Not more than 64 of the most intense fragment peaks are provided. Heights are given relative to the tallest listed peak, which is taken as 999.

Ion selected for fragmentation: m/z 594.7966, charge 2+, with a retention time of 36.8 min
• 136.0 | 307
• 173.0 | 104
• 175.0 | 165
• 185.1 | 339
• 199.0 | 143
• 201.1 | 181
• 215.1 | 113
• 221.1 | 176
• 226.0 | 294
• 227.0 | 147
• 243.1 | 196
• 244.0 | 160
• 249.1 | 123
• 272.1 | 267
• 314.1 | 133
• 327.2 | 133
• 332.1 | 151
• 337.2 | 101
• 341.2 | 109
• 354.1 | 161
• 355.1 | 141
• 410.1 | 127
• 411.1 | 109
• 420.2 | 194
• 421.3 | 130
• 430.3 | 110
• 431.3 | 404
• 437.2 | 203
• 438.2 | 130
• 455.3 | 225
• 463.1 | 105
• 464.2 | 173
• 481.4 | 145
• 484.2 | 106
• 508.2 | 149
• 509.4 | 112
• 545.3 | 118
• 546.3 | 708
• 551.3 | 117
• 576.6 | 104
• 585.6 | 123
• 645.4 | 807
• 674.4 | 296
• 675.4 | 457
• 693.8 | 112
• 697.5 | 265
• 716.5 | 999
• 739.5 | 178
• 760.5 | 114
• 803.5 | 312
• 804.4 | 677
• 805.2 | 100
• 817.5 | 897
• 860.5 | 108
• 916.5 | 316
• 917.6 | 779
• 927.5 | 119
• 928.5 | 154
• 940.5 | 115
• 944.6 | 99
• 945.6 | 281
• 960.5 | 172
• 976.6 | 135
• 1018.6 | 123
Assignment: ENQTAVDVFR[Label:13C(6)15N(4)] [99%]
Share of listed intensity explained: 34%; Cleavages seen: 8 of 9; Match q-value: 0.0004; Species: Homo sapiens; Precursor neutral mass: 1187.579 Da; Order not fixed by the main ion series: E1-N2
What each peak is: 716.5 is y6, 817.5 is y7, 645.4 is y5, 546.3 is y4, 431.3 is y3, 185.1 is y1, 945.6 is y8, 455.3 is b4-H2O, 354.1 is b3-H2O, 332.1 is y2, 927.5 is y8-H2O

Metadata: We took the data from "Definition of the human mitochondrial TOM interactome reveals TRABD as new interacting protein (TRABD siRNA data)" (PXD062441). The sample under study is from Homo sapiens. Digested with trypsin. Fragmentation: HCD; instrument: Orbitrap Ascend. Fragments were measured at unit resolution, so match them within 0.5 m/z.